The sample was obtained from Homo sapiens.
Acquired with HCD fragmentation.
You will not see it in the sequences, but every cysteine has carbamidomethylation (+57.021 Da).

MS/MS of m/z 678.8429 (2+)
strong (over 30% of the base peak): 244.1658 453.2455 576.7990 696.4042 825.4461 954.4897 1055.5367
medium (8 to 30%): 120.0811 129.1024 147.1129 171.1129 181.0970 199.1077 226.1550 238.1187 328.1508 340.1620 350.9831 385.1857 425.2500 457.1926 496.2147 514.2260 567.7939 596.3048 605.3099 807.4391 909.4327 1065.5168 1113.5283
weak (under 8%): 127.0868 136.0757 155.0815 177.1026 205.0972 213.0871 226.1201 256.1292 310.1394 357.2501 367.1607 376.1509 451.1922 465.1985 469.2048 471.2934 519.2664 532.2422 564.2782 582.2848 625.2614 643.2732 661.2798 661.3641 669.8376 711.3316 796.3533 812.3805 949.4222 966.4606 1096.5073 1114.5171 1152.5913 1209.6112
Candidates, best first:
1) FGPTEEPQNIPK	0.99
Modified residues: none
Formula: C61H93N15O20
Monoisotopic mass: 1355.6721 Da
Precursor mass error: -0.7 ppm
Intensity explained: 83%
Measured neutral mass: 1355.671 Da
Order taken from the database: P7-Q8
Annotated peaks:
* 147.1129 = y1
* 244.1658 = y2
* 357.2501 = y3
* 471.2934 = y4
* 696.4042 = y6
* 825.4461 = y7
* 954.4897 = y8
* 1055.5367 = y9
* 1152.5913 = y10
* 576.7990 = y10++
* 1209.6112 = y11
* 605.3099 = y11++
* 205.0972 = b2
* 532.2422 = b5
* 661.2798 = b6
* 1113.5283 = b10
* 129.1024 = y1-H2O
* 226.1550 = y2-H2O
* 807.4391 = y7-H2O
* 519.2664 = y9-H2O++
* 567.7939 = y10-H2O++
* 596.3048 = y11-H2O++
* 385.1857 = b4-H2O
* 514.2260 = b5-H2O
* 643.2732 = b6-H2O
* 177.1026 = a2
* 669.8376 = precursor-H2O++
* 127.0868 = int GP-CO
* 155.0815 = int GP
* 171.1129 = int PT-CO
* 181.0970 = int PT-H2O
* 199.1077 = int PT
* 226.1201 = int PQ
* 238.1187 = int GPT-H2O
* 256.1292 = int GPT
* 310.1394 = int PTE-H2O
* 328.1508 = int PTE
* 340.1620 = int PQN
* 453.2455 = int PQNI
* 457.1926 = int PTEE
* 469.2048 = int EPQN
* 120.0811 = imm(F)